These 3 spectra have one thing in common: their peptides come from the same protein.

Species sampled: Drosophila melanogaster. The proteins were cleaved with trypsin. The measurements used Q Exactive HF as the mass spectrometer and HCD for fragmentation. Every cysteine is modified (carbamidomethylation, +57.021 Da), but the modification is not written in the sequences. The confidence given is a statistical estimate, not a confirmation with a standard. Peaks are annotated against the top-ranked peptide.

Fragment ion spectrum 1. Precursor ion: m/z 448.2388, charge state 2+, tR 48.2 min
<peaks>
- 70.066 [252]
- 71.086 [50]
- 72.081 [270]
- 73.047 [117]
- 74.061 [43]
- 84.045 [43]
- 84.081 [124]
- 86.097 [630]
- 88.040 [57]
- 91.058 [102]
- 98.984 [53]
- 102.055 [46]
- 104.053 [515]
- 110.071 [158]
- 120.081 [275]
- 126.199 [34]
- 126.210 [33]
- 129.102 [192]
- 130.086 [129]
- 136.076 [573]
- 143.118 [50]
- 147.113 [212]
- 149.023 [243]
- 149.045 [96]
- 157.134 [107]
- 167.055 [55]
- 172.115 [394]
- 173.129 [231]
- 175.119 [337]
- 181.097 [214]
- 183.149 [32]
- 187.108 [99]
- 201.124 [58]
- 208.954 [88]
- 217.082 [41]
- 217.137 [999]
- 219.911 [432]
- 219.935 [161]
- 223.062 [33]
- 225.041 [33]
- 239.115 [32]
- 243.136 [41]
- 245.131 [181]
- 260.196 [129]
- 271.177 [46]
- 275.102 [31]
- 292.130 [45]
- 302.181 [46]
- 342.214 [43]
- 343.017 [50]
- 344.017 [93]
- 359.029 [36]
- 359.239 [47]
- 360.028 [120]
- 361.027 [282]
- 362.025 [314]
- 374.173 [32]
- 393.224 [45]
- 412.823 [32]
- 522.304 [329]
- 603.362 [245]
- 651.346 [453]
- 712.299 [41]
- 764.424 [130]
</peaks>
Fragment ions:
- y1, 175.119
- y3, 359.239
- y4, 522.304
- y5, 651.346
- y6, 764.424
- b2, 245.131
- b3, 374.173
- y2-17, 271.177
- y3-17, 342.214
- a2, 217.137
- imm. E-18, 84.045
- imm. L/I, 86.097
- imm. E, 102.055
- imm. M, 104.053
- imm. Y, 136.076
ID: MLEYALR (almost certain)

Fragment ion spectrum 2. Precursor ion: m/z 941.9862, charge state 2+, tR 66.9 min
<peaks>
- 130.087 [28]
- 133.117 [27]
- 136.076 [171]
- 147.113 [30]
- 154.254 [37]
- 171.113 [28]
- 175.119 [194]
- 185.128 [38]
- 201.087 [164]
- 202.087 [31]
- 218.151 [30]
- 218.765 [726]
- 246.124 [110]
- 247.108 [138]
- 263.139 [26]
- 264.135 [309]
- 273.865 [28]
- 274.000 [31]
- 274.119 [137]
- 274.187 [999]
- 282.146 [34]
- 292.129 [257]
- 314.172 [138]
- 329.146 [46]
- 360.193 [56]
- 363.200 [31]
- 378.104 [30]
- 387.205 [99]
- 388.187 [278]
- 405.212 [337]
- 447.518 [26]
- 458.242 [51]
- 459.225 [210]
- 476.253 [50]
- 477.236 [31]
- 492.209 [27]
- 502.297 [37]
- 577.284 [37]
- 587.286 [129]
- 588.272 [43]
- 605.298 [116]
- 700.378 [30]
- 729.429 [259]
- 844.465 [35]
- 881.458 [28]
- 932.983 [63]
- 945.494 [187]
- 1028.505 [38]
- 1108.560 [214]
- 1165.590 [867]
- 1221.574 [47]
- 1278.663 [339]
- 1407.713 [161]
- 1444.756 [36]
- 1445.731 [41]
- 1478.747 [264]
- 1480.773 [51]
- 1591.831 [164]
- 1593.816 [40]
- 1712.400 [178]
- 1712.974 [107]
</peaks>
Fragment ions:
- y1, 175.119
- y2, 274.187
- y4, 502.297
- y6, 729.429
- y8, 945.494
- y9, 1108.560
- y10, 1165.590
- y11, 1278.663
- y12, 1407.713
- y13, 1478.747
- y14, 1591.831
- b2, 292.129
- b3, 405.212
- b4, 476.253
- b5, 605.298
- b2-18, 274.119
- b3-18, 387.205
- b3-17, 388.187
- b4-18, 458.242
- b4-17, 459.225
- b5-18, 587.286
- b5-17, 588.272
- a2, 264.135
- prec-18^2+, 932.983
- internal IG, 171.113
- internal LA, 185.128
- internal AE, 201.087
- internal LAE, 314.172
- internal YLAE, 477.236
- imm. Y, 136.076
ID: QYLAEIGYTDNIIDVR (almost certain)

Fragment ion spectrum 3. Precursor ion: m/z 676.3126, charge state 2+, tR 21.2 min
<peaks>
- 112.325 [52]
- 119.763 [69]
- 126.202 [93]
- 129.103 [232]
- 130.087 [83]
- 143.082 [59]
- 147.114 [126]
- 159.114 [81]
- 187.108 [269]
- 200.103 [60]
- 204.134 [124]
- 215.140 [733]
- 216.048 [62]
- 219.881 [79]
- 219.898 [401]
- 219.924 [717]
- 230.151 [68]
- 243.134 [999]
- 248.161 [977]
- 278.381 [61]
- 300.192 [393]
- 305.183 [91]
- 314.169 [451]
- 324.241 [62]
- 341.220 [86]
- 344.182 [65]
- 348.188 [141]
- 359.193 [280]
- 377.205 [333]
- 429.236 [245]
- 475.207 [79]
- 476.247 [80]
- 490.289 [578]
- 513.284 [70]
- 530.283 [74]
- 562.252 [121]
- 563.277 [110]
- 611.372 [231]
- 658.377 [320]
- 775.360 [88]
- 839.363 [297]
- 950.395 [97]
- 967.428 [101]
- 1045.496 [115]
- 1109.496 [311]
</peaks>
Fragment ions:
- y1, 147.114
- y2, 204.134
- y3, 305.183
- y5, 476.247
- y6, 563.277
- y8, 839.363
- y9, 967.428
- y11, 1109.496
- b2, 243.134
- b3, 314.169
- y1-18, 129.103
- y1-17, 130.087
- y2-17, 187.108
- y8-64, 775.360
- y9-17, 950.395
- y9-18^2+, 475.207
- y11-64, 1045.496
- a2, 215.140
ID: LEAAQEM[+15.9949]SGNTGK (almost certain)

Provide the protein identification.
Connector of kinase to AP-1, isoform E (Cka, D3DML3).

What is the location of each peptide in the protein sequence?
MLEYALR (154-160), QYLAEIGYTDNIIDVR (219-234), LEAAQEMSGNTGK (622-634).

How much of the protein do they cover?
The covered part amounts to 36 of 749 residues (5%).